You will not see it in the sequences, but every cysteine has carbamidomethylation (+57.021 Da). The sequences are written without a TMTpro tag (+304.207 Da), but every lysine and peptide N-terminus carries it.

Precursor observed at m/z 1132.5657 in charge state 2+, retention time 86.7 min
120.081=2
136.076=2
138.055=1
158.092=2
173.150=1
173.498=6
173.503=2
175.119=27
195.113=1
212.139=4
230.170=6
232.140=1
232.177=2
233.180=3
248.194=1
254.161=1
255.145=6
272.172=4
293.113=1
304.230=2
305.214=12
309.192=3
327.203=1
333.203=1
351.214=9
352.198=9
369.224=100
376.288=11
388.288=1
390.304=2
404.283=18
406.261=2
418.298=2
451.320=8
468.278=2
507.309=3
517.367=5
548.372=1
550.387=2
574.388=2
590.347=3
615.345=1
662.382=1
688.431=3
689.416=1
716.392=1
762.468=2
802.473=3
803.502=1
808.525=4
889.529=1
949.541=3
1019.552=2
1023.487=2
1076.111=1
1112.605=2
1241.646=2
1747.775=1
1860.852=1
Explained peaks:
175.119 y1 +R
272.172 y2 +P
369.224 y3 +P
1023.487 y8
1747.775 y14
1860.852 y15 +L
404.283 b1 +V
517.367 b2 +L
574.388 b3 +G
688.431 b4 +N
802.473 b5 +N
949.541 b6 +F
1112.605 b7 +Y
1241.646 b8 +E
158.092 y1-NH3
254.161 y2-H2O
255.145 y2-NH3
351.214 y3-H2O
352.198 y3-NH3
376.288 a1
195.113 internal-PP
293.113 internal-YE
120.081 imm. F
136.076 imm. Y
305.214 cleaved tag
Likeliest peptide: VLGNNFYEYYVNDPPR (secure)
Modifications: only the fixed ones | Calculated mass: 2263.1234 Da | Bonds covered: 11 of 15 | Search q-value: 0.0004 | Protein: GTP cyclohydrolase 1 feedback regulatory protein (Gchfr, P70552) | Observed mass: 2263.117 Da

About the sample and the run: This one is from Rattus norvegicus. Sample details: material: whole brain. Proteolysis was carried out with trypsin. Fragmentation was carried out by HCD, with Orbitrap Fusion as the instrument.